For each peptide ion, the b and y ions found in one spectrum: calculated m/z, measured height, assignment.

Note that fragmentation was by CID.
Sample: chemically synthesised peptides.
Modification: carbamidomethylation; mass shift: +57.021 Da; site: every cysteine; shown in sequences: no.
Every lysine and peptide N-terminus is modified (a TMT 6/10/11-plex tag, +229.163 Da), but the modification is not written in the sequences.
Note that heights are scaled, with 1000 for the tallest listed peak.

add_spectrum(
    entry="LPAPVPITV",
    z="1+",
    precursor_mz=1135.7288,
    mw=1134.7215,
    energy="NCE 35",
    msms=[(343.2543, 110, "b1+"), (429.2708, 210, "y4+"), (440.3070, 30, "b2+"), (511.3441, 280, "b3+"), (608.3969, 50, "b4+"), (625.3920, 240, "y6+"), (696.4291, 20, "y7+"), (707.4653, 1000, "b5+"), (793.4818, 970, "y8+"), (804.5181, 10, "b6+"), (917.6022, 360, "b7+"), (1018.6498, 220, "b8+")]
)

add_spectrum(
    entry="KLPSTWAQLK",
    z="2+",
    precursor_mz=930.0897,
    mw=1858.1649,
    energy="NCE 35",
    msms=[(376.2757, 220, "y1+"), (488.2949, 10, "y6++"), (489.3598, 170, "y2+"), (493.3260, 10, "b5++"), (586.3656, 120, "b6++"), (587.4281, 820, "b1+"), (617.4184, 140, "y3+"), (621.8842, 60, "b7++"), (685.9135, 220, "b8++"), (688.4555, 190, "y4+"), (700.5121, 550, "b2+"), (742.4555, 80, "b9++"), (797.5649, 20, "b3+"), (874.5348, 140, "y5+"), (884.5970, 60, "b4+"), (975.5825, 80, "y6+"), (985.6447, 90, "b5+"), (1062.6145, 50, "y7+"), (1159.6672, 1000, "y8+"), (1171.7240, 100, "b6+"), (1242.7611, 160, "b7+"), (1272.7513, 430, "y9+"), (1370.8197, 210, "b8+"), (1483.9037, 190, "b9+")]
)

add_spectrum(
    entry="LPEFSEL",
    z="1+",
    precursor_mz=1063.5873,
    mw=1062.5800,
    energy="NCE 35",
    msms=[(343.2543, 350, "b1+"), (440.3070, 20, "b2+"), (495.2449, 60, "y4+"), (569.3496, 450, "b3+"), (716.4180, 410, "b4+"), (721.3403, 1000, "y6+"), (803.4501, 370, "b5+"), (932.4927, 960, "b6+")]
)

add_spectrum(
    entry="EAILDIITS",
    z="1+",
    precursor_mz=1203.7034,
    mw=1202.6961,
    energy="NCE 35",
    msms=[(359.2128, 30, "b1+"), (430.2499, 70, "b2+"), (543.3340, 150, "b3+"), (656.4180, 130, "b4+"), (771.4450, 970, "b5+"), (884.5291, 810, "b6+"), (997.6131, 1000, "b7+"), (1098.6608, 360, "b8+")]
)

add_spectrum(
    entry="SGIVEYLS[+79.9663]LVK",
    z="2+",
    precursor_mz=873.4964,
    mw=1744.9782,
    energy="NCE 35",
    msms=[(317.2022, 120, "b1+"), (374.2237, 160, "b2+"), (376.2757, 1000, "y1+"), (434.7590, 110, "y5++"), (475.3441, 350, "y2+"), (487.3078, 620, "b3+"), (516.2906, 40, "y6++"), (580.8119, 10, "y7++"), (586.3762, 610, "b4+"), (588.4282, 680, "y3+"), (686.8882, 70, "y9++"), (715.4188, 1000, "b5+"), (755.4266, 230, "y4+"), (878.4821, 250, "b6+"), (991.5662, 570, "b7+"), (1031.5740, 250, "y6+"), (1160.6166, 60, "y7+"), (1259.6849, 200, "y8+"), (1271.6486, 30, "b9+"), (1370.7170, 450, "b10+"), (1372.7690, 40, "y9+"), (1429.7905, 80, "y10+")]
)

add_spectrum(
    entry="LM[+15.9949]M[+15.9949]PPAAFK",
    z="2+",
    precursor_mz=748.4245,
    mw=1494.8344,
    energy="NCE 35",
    msms=[(343.2543, 170, "b1+"), (376.2757, 200, "y1+"), (430.2656, 90, "y6++"), (490.2897, 190, "b2+"), (523.3442, 150, "y2+"), (577.3010, 30, "y8++"), (594.3813, 120, "y3+"), (637.3251, 260, "b3+"), (665.4184, 40, "y4+"), (734.3778, 30, "b4+"), (762.4711, 140, "y5+"), (831.4306, 10, "b5+"), (859.5239, 1000, "y6+"), (902.4677, 60, "b6+"), (973.5048, 70, "b7+"), (1006.5593, 110, "y7+"), (1120.5732, 90, "b8+"), (1153.5947, 100, "y8+")]
)

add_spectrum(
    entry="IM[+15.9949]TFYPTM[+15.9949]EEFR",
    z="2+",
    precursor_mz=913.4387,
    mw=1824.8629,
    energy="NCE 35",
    msms=[(322.1874, 675, "y2+"), (343.2543, 649, "b1+"), (414.6815, 39, "y6++"), (451.2299, 455, "y3+"), (463.2078, 208, "y7++"), (490.2897, 286, "b2+"), (544.7395, 26, "y8++"), (580.2725, 91, "y4+"), (591.3373, 247, "b3+"), (618.2737, 52, "y9++"), (668.7975, 78, "y10++"), (727.3079, 104, "y5+"), (738.4058, 688, "b4+"), (828.3557, 299, "y6+"), (901.4691, 1000, "b5+"), (925.4084, 662, "y7+"), (998.5219, 39, "b6+"), (1088.4717, 649, "y8+"), (1099.5696, 130, "b7+"), (1235.5402, 351, "y9+"), (1246.6050, 65, "b8+"), (1336.5878, 442, "y10+"), (1375.6476, 273, "b9+"), (1483.6232, 493, "y11+"), (1504.6901, 520, "b10+"), (1651.7585, 247, "b11+")]
)

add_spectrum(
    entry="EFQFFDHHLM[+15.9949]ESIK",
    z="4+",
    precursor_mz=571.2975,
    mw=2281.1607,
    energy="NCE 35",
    msms=[(245.1835, 20, "y2++"), (359.2128, 50, "b1+"), (376.2757, 1000, "y1+"), (413.8954, 30, "y8+++"), (426.7386, 50, "y5++"), (452.2377, 10, "y9+++"), (477.5733, 60, "b9+++"), (483.2806, 30, "y6++"), (489.3598, 460, "y2+"), (501.2605, 110, "y10+++"), (506.2812, 130, "b2+"), (526.5851, 400, "b10+++"), (550.2833, 260, "y11+++"), (551.8101, 120, "y7++"), (576.3918, 110, "y3+"), (590.7849, 40, "b7++"), (592.9695, 900, "y12+++"), (598.6100, 910, "b12+++"), (620.3395, 190, "y8++"), (634.3398, 370, "b3+"), (636.3047, 60, "b13+++"), (641.9924, 60, "y13+++"), (659.3143, 280, "b8++"), (677.8530, 280, "y9++"), (705.4344, 150, "y4+"), (715.8564, 260, "b9++"), (751.3871, 350, "y10++"), (781.4082, 170, "b4+"), (789.3741, 140, "b10++"), (824.9214, 200, "y11++"), (852.4698, 10, "y5+"), (853.8954, 50, "b11++"), (888.9507, 240, "y12++"), (897.4114, 100, "b12++"), (965.5539, 10, "y6+"), (1043.5035, 40, "b6+"), (1180.5625, 10, "b7+")]
)

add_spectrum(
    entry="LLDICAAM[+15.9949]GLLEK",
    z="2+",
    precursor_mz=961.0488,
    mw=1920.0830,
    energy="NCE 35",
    msms=[(343.2543, 100, "b1+"), (376.2757, 200, "y1+"), (456.3383, 100, "b2+"), (505.3183, 200, "y2+"), (571.3653, 1000, "b3+"), (618.4024, 200, "y3+"), (684.4493, 300, "b4+"), (788.5079, 300, "y5+"), (844.4800, 200, "b5+"), (915.5171, 300, "b6+"), (935.5433, 100, "y6+"), (986.5542, 200, "b7+"), (1077.6176, 100, "y8+"), (1237.6482, 200, "y9+"), (1303.6952, 100, "b10+"), (1350.7323, 500, "y10+"), (1416.7792, 100, "b11+"), (1465.7592, 100, "y11+"), (1545.8218, 200, "b12+"), (1578.8433, 100, "y12+")]
)